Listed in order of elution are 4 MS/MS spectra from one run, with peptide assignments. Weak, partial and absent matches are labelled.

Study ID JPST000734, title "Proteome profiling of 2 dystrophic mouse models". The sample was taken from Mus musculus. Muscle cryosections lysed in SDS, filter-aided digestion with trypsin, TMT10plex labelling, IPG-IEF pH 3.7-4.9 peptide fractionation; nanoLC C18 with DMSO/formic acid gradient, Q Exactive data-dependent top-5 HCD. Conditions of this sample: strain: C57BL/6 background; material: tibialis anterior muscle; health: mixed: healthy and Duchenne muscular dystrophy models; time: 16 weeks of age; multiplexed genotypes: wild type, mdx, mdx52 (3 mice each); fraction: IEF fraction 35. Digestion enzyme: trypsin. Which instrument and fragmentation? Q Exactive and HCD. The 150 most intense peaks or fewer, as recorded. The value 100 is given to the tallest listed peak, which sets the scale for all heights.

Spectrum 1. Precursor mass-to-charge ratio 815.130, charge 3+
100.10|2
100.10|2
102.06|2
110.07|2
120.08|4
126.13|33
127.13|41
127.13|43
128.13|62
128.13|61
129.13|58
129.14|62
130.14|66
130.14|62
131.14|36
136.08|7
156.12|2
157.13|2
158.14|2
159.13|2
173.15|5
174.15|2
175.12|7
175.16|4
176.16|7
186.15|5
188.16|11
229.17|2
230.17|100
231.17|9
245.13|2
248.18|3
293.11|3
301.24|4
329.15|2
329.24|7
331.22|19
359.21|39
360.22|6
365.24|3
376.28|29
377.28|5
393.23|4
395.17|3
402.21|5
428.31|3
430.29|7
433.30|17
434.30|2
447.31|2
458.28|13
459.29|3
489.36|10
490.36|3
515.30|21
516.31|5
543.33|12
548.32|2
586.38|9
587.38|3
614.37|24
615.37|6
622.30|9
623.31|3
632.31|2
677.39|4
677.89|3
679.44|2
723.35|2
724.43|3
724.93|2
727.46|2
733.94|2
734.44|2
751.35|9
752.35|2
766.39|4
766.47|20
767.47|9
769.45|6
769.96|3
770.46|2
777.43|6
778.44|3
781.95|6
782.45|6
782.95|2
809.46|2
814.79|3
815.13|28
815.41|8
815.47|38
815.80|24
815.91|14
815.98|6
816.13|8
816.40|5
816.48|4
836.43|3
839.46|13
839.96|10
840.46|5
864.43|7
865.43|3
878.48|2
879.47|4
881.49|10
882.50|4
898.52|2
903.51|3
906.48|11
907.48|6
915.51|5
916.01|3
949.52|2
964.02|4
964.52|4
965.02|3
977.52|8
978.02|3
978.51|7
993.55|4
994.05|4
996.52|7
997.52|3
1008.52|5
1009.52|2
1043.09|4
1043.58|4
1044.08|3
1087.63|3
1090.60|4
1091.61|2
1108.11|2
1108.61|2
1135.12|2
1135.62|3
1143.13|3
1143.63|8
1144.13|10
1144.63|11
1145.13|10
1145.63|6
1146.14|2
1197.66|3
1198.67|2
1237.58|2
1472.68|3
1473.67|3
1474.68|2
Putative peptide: [+229.1629]-EVGVYEALK[+229.1629]DDSW[+3.9949]LK[+229.1629]
ID confidence: fairly confident
Peak identities: imm. E = 102.06 | tag reporter = 126.13 | tag reporter = 127.13 | tag reporter = 127.13 | tag reporter = 128.13 | tag reporter = 128.13 | tag reporter = 129.13 | tag reporter = 129.14 | tag reporter = 130.14 | tag reporter = 130.14 | tag reporter = 131.14 | imm. Y = 136.08 | intact tag = 230.17 | intact tag isotope = 231.17 | internal YE = 293.11 | a1 = 331.22 | b1 = 359.21 | b1 isotope = 360.22 | y1 = 376.28 | y1 isotope = 377.28 | a2 = 430.29 | b2 = 458.28 | b2 isotope = 459.29 | y2 = 489.36 | y2 isotope = 490.36 | b3 = 515.30 | b3 isotope = 516.31 | a4 = 586.38 | a4 isotope = 587.38 | b4 = 614.37 | b4 isotope = 615.37 | y7 2+ = 677.39 | y7 2+ isotope = 677.89 | y3 = 679.44 | b9 2+ = 724.43 | b9 2+ isotope = 724.93 | y8 2+ = 733.94 | y8 2+ isotope = 734.44 | y4 = 766.47 | y4 isotope = 767.47 | y9 2+ = 769.45 | y9 2+ isotope = 769.96 | y9 2+ 2nd isotope = 770.46 | b5 = 777.43 | b5 isotope = 778.44 | b10 2+ = 781.95 | b10 2+ isotope = 782.45 | b10 2+ 2nd isotope = 782.95 | precursor 3+ = 815.13 | precursor 3+ isotope = 815.47 | precursor 3+ 2nd isotope = 815.80 | precursor 3+ 3rd isotope = 816.13 | b11 2+ = 839.46 | b11 2+ isotope = 839.96 | b11 2+ 2nd isotope = 840.46 | a6 = 878.48 | y5 = 881.49 | y5 isotope = 882.50 | b6 = 906.48 | b6 isotope = 907.48 | y11 2+ = 915.51 | y11 2+ isotope = 916.01 | a7 = 949.52 | b7 = 977.52 | b7 isotope = 978.51 | y13 2+ = 993.55 | y13 2+ isotope = 994.05 | y6 = 996.52 | y6 isotope = 997.52 | y14 2+ = 1043.09 | y14 2+ isotope = 1043.58 | y14 2+ 2nd isotope = 1044.08 | b8 = 1090.60 | b8 isotope = 1091.61

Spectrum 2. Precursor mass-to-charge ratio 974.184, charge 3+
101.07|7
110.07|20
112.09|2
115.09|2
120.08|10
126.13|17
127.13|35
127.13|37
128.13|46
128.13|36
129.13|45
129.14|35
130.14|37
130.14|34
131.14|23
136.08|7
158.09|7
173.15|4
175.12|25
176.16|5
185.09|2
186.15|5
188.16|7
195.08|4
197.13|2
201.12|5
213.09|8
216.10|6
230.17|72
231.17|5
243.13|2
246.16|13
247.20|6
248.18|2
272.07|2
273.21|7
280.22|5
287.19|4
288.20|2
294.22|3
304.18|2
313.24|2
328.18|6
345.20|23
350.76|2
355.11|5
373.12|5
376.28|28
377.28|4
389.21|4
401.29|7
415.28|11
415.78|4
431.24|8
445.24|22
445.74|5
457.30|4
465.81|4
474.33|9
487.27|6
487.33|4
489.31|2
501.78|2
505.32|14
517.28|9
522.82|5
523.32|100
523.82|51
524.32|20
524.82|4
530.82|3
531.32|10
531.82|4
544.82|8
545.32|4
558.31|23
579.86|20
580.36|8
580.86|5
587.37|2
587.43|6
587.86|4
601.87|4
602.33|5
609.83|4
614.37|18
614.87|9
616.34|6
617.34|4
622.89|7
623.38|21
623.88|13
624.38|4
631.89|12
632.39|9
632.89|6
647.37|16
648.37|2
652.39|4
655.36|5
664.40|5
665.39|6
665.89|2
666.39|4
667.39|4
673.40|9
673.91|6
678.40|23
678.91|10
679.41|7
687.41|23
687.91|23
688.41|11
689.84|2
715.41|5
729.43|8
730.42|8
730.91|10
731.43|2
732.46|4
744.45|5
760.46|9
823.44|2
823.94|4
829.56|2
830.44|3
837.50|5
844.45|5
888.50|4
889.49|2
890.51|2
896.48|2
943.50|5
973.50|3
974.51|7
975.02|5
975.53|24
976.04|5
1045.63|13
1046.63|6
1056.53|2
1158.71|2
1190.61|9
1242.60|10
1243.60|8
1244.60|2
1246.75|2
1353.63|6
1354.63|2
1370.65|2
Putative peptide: [+229.1629]-K[+229.1629]LETDISQIQGEM[+15.9949]EDIVQE[+14.0157]AR
ID confidence: fairly confident
Peak identities: imm. Q = 101.07 | imm. R-NH3 = 112.09 | tag reporter = 126.13 | tag reporter = 127.13 | tag reporter = 127.13 | tag reporter = 128.13 | tag reporter = 128.13 | tag reporter = 129.13 | tag reporter = 129.14 | tag reporter = 130.14 | tag reporter = 130.14 | tag reporter = 131.14 | y1-NH3 = 158.09 | y1 = 175.12 | intact tag = 230.17 | intact tag isotope = 231.17 | y2 = 246.16 | b1 2+ = 294.22 | internal DIV = 328.18 | b2 2+ = 350.76 | y3 = 389.21 | b3 2+ = 415.28 | b3 2+ isotope = 415.78 | b4 2+ = 465.81 | y4 = 517.28 | b5 2+ = 523.32 | b5 2+ isotope = 523.82 | b5 2+ 2nd isotope = 524.32 | b5 2+ 3rd isotope = 524.82 | b6 2+ = 579.86 | b6 2+ isotope = 580.36 | b6 2+ 2nd isotope = 580.86 | b1 = 587.43 | b7-H2O 2+ = 614.37 | b7-H2O 2+ isotope = 614.87 | y5 = 616.34 | y5 isotope = 617.34 | b7 2+ = 623.38 | b7 2+ isotope = 623.88 | b7 2+ 2nd isotope = 624.38 | b8-H2O 2+ = 678.40 | b8-H2O 2+ isotope = 678.91 | b8-H2O 2+ 2nd isotope = 679.41 | b8 2+ = 687.41 | b8 2+ isotope = 687.91 | b8 2+ 2nd isotope = 688.41 | y6 = 729.43 | b3 = 829.56 | y7 = 844.45 | b5 = 1045.63 | b5 isotope = 1046.63 | y9-CH4SO = 1056.53 | b6 = 1158.71 | y11-CH4SO = 1242.60 | y11-CH4SO isotope = 1243.60 | y11-CH4SO 2nd isotope = 1244.60 | y12-CH4SO = 1370.65

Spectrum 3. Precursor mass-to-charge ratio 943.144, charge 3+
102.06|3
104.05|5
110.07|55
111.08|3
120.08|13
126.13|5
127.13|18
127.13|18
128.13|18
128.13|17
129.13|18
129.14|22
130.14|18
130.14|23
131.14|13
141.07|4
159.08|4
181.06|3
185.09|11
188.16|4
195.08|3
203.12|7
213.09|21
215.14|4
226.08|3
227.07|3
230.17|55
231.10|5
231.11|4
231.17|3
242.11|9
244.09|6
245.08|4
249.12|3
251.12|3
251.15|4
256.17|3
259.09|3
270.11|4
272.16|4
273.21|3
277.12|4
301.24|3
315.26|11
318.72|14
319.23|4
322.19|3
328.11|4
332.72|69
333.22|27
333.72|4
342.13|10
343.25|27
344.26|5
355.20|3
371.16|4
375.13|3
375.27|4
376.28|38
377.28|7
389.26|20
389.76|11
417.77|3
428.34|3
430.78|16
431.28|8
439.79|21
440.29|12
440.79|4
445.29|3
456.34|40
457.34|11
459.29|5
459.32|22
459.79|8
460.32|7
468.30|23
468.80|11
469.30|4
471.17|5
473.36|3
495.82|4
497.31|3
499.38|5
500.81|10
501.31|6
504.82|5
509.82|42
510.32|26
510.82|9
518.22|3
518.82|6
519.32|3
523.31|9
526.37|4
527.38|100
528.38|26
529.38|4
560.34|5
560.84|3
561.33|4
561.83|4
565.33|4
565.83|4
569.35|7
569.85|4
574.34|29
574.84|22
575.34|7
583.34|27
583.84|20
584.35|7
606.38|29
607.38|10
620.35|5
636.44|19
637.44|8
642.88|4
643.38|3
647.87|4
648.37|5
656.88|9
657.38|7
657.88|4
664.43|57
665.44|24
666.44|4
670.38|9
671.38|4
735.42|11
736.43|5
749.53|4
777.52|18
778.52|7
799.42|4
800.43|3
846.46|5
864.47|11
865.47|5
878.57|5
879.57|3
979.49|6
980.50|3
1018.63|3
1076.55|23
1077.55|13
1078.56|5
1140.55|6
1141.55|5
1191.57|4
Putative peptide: [+229.1629]-ILAHLTGTEFMQDPDEEFM[+15.9949]K[+229.1629] with an M+1 precursor
ID confidence: confident
Peak identities: imm. E = 102.06 | imm. M = 104.05 | imm. H = 110.07 | imm. H isotope = 111.08 | imm. F = 120.08 | tag reporter = 126.13 | tag reporter = 127.13 | tag reporter = 127.13 | tag reporter = 128.13 | tag reporter = 128.13 | tag reporter = 129.13 | tag reporter = 129.14 | tag reporter = 130.14 | tag reporter = 130.14 | tag reporter = 131.14 | internal TG-H2O = 141.07 | internal TG = 159.08 | internal DP-CO = 185.09 | internal DP = 213.09 | internal LT = 215.14 | internal DE-H2O = 227.07 | intact tag = 230.17 | internal TE = 231.10 | intact tag isotope = 231.17 | internal QD = 244.09 | internal DE = 245.08 | internal EF-CO = 249.12 | internal HL = 251.15 | internal EE = 259.09 | internal LTG = 272.16 | internal EF = 277.12 | a1 = 315.26 | internal LAH = 322.19 | internal DPD = 328.11 | b4 2+ = 332.72 | b4 2+ isotope = 333.22 | b4 2+ 2nd isotope = 333.72 | internal PDE = 342.13 | b1 = 343.25 | b1 isotope = 344.26 | internal MQD = 375.13 | y1 = 376.28 | y1 isotope = 377.28 | b5 2+ = 389.26 | b5 2+ isotope = 389.76 | a2 = 428.34 | b6-H2O 2+ = 430.78 | b6-H2O 2+ isotope = 431.28 | b6 2+ = 439.79 | b6 2+ isotope = 440.29 | b6 2+ 2nd isotope = 440.79 | b2 = 456.34 | b2 isotope = 457.34 | b7-H2O 2+ = 459.29 | b7-H2O 2+ isotope = 459.79 | b7 2+ = 468.30 | b7 2+ isotope = 468.80 | b7 2+ 2nd isotope = 469.30 | internal PDEE = 471.17 | a3 = 499.38 | b8-H2O 2+ = 509.82 | b8-H2O 2+ isotope = 510.32 | b8-H2O 2+ 2nd isotope = 510.82 | b8 2+ = 518.82 | b8 2+ isotope = 519.32 | y2 = 523.31 | b3 = 527.38 | b3 isotope = 528.38 | b3 2nd isotope = 529.38 | b9-H2O 2+ = 574.34 | b9-H2O 2+ isotope = 574.84 | b9-H2O 2+ 2nd isotope = 575.34 | b9 2+ = 583.34 | b9 2+ isotope = 583.84 | b9 2+ 2nd isotope = 584.35 | y3-CH4SO = 606.38 | y3-CH4SO isotope = 607.38 | a4 = 636.44 | a4 isotope = 637.44 | b10-H2O 2+ = 647.87 | b10-H2O 2+ isotope = 648.37 | b10 2+ = 656.88 | b10 2+ isotope = 657.38 | b10 2+ 2nd isotope = 657.88 | b4 = 664.43 | b4 isotope = 665.44 | b4 2nd isotope = 666.44 | y3 = 670.38 | y3 isotope = 671.38 | y4-CH4SO = 735.42 | y4-CH4SO isotope = 736.43 | a5 = 749.53 | b5 = 777.52 | b5 isotope = 778.52 | y4 = 799.42 | y4 isotope = 800.43 | y5-CH4SO = 864.47 | y5-CH4SO isotope = 865.47 | b6 = 878.57 | b6 isotope = 879.57 | y6-CH4SO = 979.49 | y6-CH4SO isotope = 980.50 | b8-H2O = 1018.63 | y7-CH4SO = 1076.55 | y7-CH4SO isotope = 1077.55 | y7-CH4SO 2nd isotope = 1078.56 | y7 = 1140.55 | y7 isotope = 1141.55 | y8-CH4SO = 1191.57

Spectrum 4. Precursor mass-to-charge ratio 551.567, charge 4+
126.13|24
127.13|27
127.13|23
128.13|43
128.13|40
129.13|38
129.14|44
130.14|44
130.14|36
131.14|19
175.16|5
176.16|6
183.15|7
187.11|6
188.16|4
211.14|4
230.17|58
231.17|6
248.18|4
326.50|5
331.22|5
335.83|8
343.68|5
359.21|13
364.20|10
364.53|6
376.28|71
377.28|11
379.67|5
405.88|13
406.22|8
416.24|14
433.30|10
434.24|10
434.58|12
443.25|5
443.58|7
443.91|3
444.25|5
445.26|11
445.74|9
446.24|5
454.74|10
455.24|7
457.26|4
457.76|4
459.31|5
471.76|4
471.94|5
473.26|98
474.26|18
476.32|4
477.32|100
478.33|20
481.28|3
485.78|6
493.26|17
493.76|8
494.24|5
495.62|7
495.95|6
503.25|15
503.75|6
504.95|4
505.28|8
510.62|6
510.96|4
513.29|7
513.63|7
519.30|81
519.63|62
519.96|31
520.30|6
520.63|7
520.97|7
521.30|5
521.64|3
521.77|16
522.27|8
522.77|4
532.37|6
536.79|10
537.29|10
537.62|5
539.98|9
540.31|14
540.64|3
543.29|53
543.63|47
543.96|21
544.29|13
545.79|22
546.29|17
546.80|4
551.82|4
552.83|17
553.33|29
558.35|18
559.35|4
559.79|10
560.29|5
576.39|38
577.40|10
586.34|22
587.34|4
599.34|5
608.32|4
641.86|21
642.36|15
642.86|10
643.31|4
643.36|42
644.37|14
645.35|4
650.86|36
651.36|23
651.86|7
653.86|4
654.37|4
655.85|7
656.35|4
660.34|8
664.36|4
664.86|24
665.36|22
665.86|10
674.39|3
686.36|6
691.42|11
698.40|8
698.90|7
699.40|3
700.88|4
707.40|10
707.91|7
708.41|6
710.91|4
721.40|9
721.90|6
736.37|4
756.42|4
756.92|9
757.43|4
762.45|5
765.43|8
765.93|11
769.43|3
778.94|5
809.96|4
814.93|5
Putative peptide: unassigned